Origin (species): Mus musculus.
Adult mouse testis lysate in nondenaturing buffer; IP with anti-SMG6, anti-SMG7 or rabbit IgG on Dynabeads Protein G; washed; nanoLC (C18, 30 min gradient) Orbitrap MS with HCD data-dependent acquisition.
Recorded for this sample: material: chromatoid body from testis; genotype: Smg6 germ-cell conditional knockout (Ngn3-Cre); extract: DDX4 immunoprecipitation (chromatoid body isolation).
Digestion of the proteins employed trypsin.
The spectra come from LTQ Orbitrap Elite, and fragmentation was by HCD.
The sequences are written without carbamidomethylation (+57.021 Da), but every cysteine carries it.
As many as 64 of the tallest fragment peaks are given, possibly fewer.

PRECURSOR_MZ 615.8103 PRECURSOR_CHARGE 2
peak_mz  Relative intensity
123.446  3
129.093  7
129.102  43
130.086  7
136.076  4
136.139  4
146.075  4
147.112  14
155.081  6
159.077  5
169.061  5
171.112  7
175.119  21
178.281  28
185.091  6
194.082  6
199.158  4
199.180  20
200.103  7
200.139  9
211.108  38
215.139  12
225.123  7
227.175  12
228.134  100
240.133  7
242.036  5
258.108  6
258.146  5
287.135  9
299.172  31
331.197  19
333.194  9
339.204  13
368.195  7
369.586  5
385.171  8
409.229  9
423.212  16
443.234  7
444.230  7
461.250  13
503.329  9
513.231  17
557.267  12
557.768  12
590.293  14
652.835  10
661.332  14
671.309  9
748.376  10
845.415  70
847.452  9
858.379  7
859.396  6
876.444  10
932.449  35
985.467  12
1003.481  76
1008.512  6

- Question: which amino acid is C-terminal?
  Lysine, symbol K.

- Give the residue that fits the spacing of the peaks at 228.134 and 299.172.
  Subtraction gives 71.038, which matches the residue mass of alanine (A) (71.037).

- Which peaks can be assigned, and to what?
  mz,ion
147.112,y1
333.194,y2
461.250,y3
590.293,y4
661.332,y5
845.415,y7
423.212,y7++
932.449,y8
1003.481,y9
228.134,b2
299.172,b3
129.102,y1-H2O
130.086,y1-NH3
444.230,y3-NH3
985.467,y9-H2O
557.267,y10-H2O++
557.768,y10-NH3++
211.108,b2-NH3
368.195,b4-H2O
200.139,a2
159.077,int. AS
185.091,int. SP
200.103,int. QA
258.108,int. EQ
287.135,int. QAS
385.171,int. PSAE
513.231,int. PSAEQ

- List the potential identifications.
  * VQASPSAEQWK: very strong

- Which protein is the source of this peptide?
  Tudor domain-containing protein 1 (Tdrd1, Q99MV1), residues 914 to 924.

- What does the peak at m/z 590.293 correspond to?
  The ion y4 gives the peak at m/z 590.293; it corresponds to the last 4 residues (EQWK), charge 1+.